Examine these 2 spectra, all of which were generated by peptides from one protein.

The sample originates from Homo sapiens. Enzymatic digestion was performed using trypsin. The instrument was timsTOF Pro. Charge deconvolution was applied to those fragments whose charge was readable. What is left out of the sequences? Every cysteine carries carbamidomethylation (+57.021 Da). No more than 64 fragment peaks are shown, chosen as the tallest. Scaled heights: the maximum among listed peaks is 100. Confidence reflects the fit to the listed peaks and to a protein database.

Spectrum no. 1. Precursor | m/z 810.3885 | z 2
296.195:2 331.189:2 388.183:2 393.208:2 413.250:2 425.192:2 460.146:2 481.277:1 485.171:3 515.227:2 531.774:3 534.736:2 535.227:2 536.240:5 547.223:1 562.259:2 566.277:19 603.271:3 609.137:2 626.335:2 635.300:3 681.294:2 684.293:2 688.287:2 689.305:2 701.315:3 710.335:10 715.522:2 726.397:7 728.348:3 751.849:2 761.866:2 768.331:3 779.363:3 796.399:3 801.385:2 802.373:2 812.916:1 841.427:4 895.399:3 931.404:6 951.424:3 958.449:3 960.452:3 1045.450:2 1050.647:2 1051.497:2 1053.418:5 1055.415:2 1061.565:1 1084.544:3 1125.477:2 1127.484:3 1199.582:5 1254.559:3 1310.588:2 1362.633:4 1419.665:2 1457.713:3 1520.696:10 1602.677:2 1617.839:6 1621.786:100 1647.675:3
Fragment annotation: 726.397 (y5) | 841.427 (y6 +D) | 1084.544 (y8 +KD) | 1199.582 (y9 +D) | 1362.633 (y10 +Y) | 1419.665 (y11 +G) | 710.335 (y11++) | 1520.696 (y12 +T) | 536.240 (b5) | 779.363 (b7 +KD) | 751.849 (y12-H2O++) | 801.385 (prec-H2O++)
First choice: VTGYDKDDYLFQR
Chance of being right: 0.99

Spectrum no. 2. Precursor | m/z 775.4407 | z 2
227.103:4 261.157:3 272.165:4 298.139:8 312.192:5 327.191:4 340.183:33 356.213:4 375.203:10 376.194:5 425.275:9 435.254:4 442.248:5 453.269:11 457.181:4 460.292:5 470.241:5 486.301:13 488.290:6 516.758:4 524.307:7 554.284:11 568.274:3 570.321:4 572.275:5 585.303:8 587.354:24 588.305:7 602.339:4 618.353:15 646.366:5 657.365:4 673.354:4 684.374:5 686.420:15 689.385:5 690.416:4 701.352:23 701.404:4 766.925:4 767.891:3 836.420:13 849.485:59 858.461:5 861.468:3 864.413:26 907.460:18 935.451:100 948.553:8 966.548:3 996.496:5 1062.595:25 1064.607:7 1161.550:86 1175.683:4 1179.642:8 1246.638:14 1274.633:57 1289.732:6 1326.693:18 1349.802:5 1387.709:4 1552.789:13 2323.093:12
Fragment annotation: 486.301 (y4) | 587.354 (y5 +T) | 686.420 (y6 +V) | 849.485 (y7 +Y) | 948.553 (y8 +V) | 1062.595 (y9 +N) | 1175.683 (y10 +L) | 1289.732 (y11 +N) | 261.157 (b2 +IF) | 375.203 (b3 +N) | 488.290 (b4 +L) | 602.339 (b5 +N) | 701.404 (b6 +V) | 570.321 (y5-NH3) | 585.303 (b5-NH3) | 684.374 (b6-NH3) | 460.292 (a4) | 766.925 (prec-NH3++) | 312.192 (int. PTI)
First choice: IFNLNVYVTPTIR
Chance of being right: 0.99

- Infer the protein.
  Hemicentin-1 (HMCN1, Q96RW7).